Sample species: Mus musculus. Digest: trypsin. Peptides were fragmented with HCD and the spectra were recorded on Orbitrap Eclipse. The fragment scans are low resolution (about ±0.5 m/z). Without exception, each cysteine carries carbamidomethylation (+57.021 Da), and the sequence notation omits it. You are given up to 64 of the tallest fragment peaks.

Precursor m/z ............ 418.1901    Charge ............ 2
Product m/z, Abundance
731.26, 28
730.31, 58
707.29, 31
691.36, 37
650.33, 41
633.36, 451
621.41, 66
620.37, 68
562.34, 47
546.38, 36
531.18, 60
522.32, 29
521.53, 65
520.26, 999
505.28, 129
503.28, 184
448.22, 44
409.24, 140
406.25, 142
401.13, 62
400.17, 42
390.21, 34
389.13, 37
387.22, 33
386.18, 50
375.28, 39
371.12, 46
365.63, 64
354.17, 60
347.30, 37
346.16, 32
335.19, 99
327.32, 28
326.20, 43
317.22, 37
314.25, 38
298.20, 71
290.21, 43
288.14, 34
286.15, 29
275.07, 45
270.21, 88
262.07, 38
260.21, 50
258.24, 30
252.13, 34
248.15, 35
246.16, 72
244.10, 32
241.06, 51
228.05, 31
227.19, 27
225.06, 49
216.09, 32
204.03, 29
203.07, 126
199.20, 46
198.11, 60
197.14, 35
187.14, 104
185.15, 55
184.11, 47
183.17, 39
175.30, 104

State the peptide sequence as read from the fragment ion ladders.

Precursor at m/z 418.1901 and 2+, hence neutral mass 834.366 Da.

y series, reading in from the C-terminus, initial value water plus a proton (19.018):
y1 175.30: +156.28 = R
y2 246.16: +70.86 = A
y3 406.25: +160.09 = C(+57.02)
y4 520.26: +114.01 = N
y5 633.36: +113.10 = L/I
The whole peptide (MH+) lies 202.01 above the last y ion, matching a gap consistent with A + M, or D + S, or T + T

Reading, N- to C-terminus: [202.01 Da]LNCAR (unresolved stretches are given as masses). Leu and Ile weigh the same, so both are written L.

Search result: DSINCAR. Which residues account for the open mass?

- DS: calculated 202.059, observed 202.01
Calculated mass 834.365 Da; observed 834.366 Da.

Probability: 0.95
Peak annotations: y1+ at 175.30 | y2+ at 246.16 | y3+ at 406.25 | y4+ at 520.26 | y5+ at 633.36 | b2+ at 203.07 | y4-NH3+ at 503.28 | b2-H2O+ at 185.15 | b3-H2O+ at 298.20 | a3+ at 288.14 | p-H2O++ at 409.24